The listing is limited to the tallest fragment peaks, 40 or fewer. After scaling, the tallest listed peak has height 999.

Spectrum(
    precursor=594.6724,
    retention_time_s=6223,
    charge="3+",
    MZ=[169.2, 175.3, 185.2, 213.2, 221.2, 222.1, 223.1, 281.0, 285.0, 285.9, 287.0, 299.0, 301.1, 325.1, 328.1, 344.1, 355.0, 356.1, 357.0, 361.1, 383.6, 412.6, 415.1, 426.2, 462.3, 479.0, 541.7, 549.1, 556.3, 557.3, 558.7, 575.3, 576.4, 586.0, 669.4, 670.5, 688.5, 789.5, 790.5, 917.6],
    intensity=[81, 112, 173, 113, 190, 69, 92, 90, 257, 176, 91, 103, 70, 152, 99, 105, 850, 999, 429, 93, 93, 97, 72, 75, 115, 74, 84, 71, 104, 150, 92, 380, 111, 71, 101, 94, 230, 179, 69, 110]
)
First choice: VLDLDLPVQTLLTADR [99%]
Chemical formula: C79H136N20O26; Monoisotopic mass: 1780.9935 Da; Precursor mass error: +1.1 ppm; Backbone bonds with an ion: 12 of 15; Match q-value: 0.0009; Neutral mass: 1780.995 Da; Residues whose order the peaks leave open: V1-L2, P7-V8, A14-D15
Identified fragments:
175.3	y(1)
185.2	a(2)
213.2	b(2)
221.2	b(4) 2+
328.1	b(3)
361.1	y(3)
462.3	y(4)
556.3	b(5)
557.3	y(10) 2+ or y(5)-H2O
575.3	y(5)
576.4	y(5) iso1
669.4	b(6)
688.5	y(6)
789.5	y(7)
790.5	y(7) iso1
917.6	y(8)

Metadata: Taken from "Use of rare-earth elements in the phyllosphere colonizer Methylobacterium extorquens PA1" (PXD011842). The sample material stems from Methylorubrum extorquens PA1. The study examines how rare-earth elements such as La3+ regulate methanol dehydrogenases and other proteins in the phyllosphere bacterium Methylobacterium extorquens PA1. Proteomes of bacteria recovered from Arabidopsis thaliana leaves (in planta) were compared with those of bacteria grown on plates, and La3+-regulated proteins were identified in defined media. Recorded for this sample: strain: PA1; material: bacterial cells. Protease used: trypsin. The spectra come from Orbitrap Fusion, and fragmentation was by HCD. MS2 resolution: low (0.5 m/z tolerance).